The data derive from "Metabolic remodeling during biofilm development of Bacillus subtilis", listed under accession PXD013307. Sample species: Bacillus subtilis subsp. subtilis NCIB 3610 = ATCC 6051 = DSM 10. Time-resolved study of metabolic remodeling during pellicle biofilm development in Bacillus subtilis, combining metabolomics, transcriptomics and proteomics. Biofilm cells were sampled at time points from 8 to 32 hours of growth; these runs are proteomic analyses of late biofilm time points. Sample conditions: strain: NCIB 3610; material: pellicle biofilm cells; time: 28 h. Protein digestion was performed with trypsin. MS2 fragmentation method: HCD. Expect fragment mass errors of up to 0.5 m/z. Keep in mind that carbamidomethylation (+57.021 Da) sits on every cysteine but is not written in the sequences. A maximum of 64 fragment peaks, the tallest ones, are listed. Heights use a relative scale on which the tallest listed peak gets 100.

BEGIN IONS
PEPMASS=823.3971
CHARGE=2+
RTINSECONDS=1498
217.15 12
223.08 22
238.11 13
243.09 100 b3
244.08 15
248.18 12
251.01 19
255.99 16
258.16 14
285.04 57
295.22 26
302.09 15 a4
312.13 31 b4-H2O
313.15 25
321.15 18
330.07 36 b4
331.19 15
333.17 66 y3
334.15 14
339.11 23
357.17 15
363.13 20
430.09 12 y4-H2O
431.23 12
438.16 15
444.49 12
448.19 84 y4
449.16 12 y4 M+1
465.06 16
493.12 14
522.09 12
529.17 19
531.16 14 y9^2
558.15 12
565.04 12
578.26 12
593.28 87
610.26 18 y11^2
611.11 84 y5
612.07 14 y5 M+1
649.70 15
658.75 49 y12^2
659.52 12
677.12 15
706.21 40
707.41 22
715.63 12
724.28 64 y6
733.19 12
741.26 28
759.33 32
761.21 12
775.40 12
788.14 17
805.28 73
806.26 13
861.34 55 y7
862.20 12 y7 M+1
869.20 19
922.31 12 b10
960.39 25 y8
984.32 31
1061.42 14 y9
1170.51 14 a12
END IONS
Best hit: GNASPGTTVHIYN[+0.9840]GEK
Chance of being right: 95%
Mods: deamidation on N13
Calculated monoisotopic mass: 1644.7744 Da
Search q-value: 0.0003
From protein: Bacillopeptidase F (bpr, P16397)
Location: 1177-1192
Measured neutral mass: 1644.780 Da
Stretches of unproven order: G1-A3, G6-T7, G14-K16